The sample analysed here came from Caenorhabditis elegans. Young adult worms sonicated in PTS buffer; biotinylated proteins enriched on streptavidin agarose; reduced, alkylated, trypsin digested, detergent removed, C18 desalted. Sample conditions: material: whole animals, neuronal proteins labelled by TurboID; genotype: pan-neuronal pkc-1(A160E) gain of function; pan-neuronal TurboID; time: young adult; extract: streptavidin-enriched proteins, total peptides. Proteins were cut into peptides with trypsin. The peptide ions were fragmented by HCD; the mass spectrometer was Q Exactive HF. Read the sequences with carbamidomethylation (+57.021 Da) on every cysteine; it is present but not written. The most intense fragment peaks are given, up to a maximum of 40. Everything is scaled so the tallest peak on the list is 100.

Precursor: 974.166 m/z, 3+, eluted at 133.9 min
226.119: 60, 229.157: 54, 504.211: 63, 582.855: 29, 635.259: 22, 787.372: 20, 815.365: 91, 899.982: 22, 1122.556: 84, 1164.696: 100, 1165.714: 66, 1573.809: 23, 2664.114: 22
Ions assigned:
1164.696	y12
582.855	y12^2+
1573.809	y15
899.982	y17^2+
815.365	b7
1122.556	b10
787.372	a7
226.119	int PQ
504.211	int PQYD
Matches:
  SAQHYDLPPIPQYDMPPIVVGEAVVGK (prob. 60%)
Observed mass: 2919.476 Da